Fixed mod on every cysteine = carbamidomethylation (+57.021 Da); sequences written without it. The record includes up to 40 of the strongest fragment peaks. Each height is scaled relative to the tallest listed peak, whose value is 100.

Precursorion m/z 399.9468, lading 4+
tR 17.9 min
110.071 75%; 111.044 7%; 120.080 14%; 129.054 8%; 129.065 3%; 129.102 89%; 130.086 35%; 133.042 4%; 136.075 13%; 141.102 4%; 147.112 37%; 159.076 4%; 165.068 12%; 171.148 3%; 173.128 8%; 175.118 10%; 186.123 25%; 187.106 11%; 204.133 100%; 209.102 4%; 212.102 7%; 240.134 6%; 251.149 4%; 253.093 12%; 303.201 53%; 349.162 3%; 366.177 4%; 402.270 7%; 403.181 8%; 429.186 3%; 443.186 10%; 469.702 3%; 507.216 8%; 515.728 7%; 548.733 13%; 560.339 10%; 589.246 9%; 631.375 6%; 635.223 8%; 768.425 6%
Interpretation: M(+15.99)CGVDHIHAGTVVGK, probability 0.99
Mods: oxidation on M1; Chemical formula: C66H109N21O21S2; Calculated mass: 1595.7548 Da; Precursor error: +2.0 ppm; Intensity explained: 75%; Protein match: Ribulose bisphosphate carboxylase large chain (rbcL, Q9TK52); Measured neutral mass: 1595.758 Da; Order not fixed by the main ion series: M1-H8, G10-T11
Peak labels:
y1 147.112
y2 204.133
y3 303.201
y4 402.270
y6 560.339
y7 631.375
y1-H2O 129.102
y1-NH3 130.086
y2-H2O 186.123
y2-NH3 187.106
b11-H2O^2+ 589.246
int AG 129.065
int GT 159.076
int HA 209.102
int HI 251.149
int DH 253.093
int DHI 366.177
immonium H 110.071
immonium C(cam) 133.042

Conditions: Material from Phaeodactylum tricornutum was analysed. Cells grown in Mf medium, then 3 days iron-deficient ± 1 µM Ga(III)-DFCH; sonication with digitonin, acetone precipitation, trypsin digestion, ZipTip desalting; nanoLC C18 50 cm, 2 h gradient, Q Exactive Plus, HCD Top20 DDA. The sample: material: cells. The protease here was trypsin. Spectrometer: Q Exactive Plus.